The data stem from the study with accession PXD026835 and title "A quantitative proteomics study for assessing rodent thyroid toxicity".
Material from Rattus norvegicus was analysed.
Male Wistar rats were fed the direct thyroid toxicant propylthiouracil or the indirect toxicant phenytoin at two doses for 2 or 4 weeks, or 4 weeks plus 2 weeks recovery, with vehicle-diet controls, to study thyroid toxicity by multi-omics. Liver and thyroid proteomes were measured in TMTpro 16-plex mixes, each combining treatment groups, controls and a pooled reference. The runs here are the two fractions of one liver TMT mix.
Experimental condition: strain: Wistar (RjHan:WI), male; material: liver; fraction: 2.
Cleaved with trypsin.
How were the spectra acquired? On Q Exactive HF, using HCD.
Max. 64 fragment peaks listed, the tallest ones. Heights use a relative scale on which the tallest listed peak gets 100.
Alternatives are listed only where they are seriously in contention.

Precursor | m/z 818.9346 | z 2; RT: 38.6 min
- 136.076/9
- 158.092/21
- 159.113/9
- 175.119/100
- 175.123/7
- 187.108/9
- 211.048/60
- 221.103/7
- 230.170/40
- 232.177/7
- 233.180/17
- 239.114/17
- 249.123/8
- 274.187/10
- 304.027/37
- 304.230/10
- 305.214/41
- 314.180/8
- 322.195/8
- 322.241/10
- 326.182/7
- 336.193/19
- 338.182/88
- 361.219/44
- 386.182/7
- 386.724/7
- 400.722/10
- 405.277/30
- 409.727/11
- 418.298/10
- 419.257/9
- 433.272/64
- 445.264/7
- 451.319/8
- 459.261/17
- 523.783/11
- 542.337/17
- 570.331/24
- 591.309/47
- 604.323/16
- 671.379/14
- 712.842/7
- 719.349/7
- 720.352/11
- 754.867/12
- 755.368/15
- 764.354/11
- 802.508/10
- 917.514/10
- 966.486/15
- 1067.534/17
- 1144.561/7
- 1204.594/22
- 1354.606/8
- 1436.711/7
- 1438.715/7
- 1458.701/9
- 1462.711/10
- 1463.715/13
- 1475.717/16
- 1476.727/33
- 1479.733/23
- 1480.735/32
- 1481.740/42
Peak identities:
  175.119 y1 +R
  274.187 y2 +V
  361.219 y3 +S
  591.309 y5 +TE
  720.352 y6 +E
  966.486 y8 +FV
  1067.534 y9 +T
  1204.594 y10 +H
  433.272 b1 +[TMTpro]-Q
  570.331 b2 +H
  671.379 b3 +T
  917.514 b5 +FV
  459.261 b5 2+
  523.783 b6 2+ +E
  158.092 y1-NH3
  405.277 a1
  542.337 a2
  386.182 internal-HTF
  305.214 intact tag
Best hit: [TMTpro]-QHTFVETESVR
Est. probability: 99%
Runners-up: none found
Modifications: a TMTpro tag on the N-terminus
Monoisotopic mass: 1635.8541 Da
Precursor error: +0.3 ppm
Matched intensity: 42%
Bonds covered: 8 of 10
Protein: Coatomer subunit delta (Arcn1, Q66H80)
Position in protein: 45-55
Precursor neutral mass: 1635.855 Da
Order not fixed by the main ion series: F4-V5, T7-E8